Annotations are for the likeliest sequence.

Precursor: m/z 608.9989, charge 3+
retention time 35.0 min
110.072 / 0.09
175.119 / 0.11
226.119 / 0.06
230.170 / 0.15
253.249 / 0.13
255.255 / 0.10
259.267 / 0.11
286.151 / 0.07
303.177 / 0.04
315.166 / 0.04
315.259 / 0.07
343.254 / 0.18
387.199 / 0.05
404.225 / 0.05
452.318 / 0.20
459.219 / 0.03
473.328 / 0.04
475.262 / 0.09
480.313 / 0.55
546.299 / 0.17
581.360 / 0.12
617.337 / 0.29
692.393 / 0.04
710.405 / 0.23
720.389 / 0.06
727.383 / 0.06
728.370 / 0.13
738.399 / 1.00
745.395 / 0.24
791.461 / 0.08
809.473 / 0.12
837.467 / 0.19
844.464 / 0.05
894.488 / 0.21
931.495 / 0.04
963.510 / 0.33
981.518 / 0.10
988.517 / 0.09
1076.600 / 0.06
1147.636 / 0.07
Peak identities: y1 +R = 175.12, y2 +Q = 303.18, y3 +T = 404.23, y4 +A = 475.26, y5 +A = 546.30, y6 +A = 617.34, y7 +Q = 745.40, y8 +V = 844.46, y9 +S = 931.50, y10 +G = 988.52, b1 +[TMT6plex]-L = 343.25, b2 +H = 480.31, b4 +EE = 738.40, b5 +V = 837.47, b6 +G = 894.49, b7 +S = 981.52, y2-NH3 = 286.15, y3-NH3 = 387.20, y7-H2O = 727.38, y7-NH3 = 728.37, b4-H2O = 720.39, b7-H2O = 963.51, a1 = 315.26, a2 = 452.32, a3 = 581.36, a4 = 710.41, a5 = 809.47, int. SVQ = 315.17, immonium H = 110.07, cleaved tag = 230.17
Assignment: [TMT6plex]-LHEEVGSVQAAATQR (99%)
Modified residues: a TMT 6/10/11-plex tag on the N-terminus
Molecular formula: C74[13C]4H130N23[15N]O26
Error: +3.1 ppm
Matched intensity: 88%
Bonds covered: 13 of 14
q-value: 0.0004
Source protein: Uncharacterized protein (KIW84_074098, A0A9D4VSV0)
Protein positions: 1172-1186
Protein's organism: Pisum sativum

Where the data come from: The material is from Lathyrus oleraceus subsp. oleraceus. Sample conditions: material: seed protein isolate. For digestion, trypsin was used. Acquired on Q Exactive.